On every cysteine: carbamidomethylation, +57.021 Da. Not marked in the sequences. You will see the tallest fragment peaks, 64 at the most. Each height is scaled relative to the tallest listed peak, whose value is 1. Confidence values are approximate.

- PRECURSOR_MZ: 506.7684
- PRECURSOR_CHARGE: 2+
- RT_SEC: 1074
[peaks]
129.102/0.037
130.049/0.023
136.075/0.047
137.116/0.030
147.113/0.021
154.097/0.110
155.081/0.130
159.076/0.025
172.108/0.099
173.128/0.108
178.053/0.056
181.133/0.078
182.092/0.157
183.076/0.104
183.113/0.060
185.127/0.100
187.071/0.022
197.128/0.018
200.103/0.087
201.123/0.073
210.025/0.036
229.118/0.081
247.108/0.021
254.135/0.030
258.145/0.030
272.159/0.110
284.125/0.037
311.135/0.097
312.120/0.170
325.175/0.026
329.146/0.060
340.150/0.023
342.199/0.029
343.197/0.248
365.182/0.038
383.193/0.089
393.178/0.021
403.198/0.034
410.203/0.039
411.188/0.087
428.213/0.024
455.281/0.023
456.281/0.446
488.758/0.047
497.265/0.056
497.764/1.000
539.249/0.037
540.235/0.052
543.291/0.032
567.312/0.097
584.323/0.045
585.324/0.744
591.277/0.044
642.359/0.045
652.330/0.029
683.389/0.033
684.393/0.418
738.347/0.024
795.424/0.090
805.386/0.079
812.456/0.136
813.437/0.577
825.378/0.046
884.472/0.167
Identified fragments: y1 185.127; y2 272.159; y3 343.197; y4 456.281; y5 585.324; y6 684.393; y7 813.437; y8 884.472; b2 200.103; b3 329.146; b4 428.213; y5-H2O 567.312; y7-H2O 795.424; b2-H2O 182.092; b2-NH3 183.076; b3-H2O 311.135; b3-NH3 312.120; b4-H2O 410.203; b4-NH3 411.188; b5-H2O 539.249; b5-NH3 540.235; b6-H2O 652.330; a2 172.108; precursor-H2O 2+ 497.764; int(AS) 159.076; int(EV-CO) 201.123; int(EV) 229.118
Interpretation: QAEVELASR(+10)
Estimated probability: 99%
Mods: a heavy SILAC label on R9 | Monoisotopic mass: 1011.5224 Da | Error: -0.2 ppm | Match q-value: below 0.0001 | Organism: Homo sapiens | Precursor neutral mass: 1011.522 Da | Order not fixed by the main ion series: none

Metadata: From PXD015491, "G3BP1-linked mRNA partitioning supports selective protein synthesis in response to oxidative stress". The material is from Homo sapiens. Experimental condition: strain: PC-3; material: cells; extract: streptavidin pull-down of APEX-biotinylated proteins; silac mix: light empty-vector APEX control and heavy APEX-G3BP1. For digestion, trypsin was used. The peptide ions were fragmented by HCD; the mass spectrometer was Orbitrap Fusion Lumos.